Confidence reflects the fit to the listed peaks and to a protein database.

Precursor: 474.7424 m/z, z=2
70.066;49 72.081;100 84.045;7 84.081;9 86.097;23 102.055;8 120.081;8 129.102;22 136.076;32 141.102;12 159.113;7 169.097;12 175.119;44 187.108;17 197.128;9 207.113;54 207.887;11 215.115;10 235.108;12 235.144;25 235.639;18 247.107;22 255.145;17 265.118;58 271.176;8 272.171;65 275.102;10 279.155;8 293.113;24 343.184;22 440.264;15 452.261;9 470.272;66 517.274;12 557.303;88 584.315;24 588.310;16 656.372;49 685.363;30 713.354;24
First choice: EYVSPTPR, 99%
Formula: C42H65N11O14
Precursor mass error: -1.1 ppm
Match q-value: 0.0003
Protein match: DNA topoisomerase 1 (topA, A0A9R0P769)
Neutral mass: 947.470 Da
Order not fixed by the main ion series: E1-Y2, P5-T6
Ion assignments: Imm-P at 70.066, Imm-V at 72.081, Imm-E-H2O at 84.045, a1 at 102.055, Imm-Y at 136.076, int VS-CO at 159.113, int VS-H2O at 169.097, y1 at 175.119, int VS at 187.108, y4++ at 235.639, y2-NH3 at 255.145, a2 at 265.118, y2 at 272.171, b2-H2O at 275.102, y5++ at 279.155, b2 at 293.113, y4-H2O at 452.261, y4 at 470.272, y5 at 557.303, y6 at 656.372

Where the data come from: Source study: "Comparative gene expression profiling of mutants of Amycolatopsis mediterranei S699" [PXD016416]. The sample was prepared from Amycolatopsis mediterranei S699. The sample: material: cells. Cleavage enzyme: trypsin. Data acquired on Q Exactive.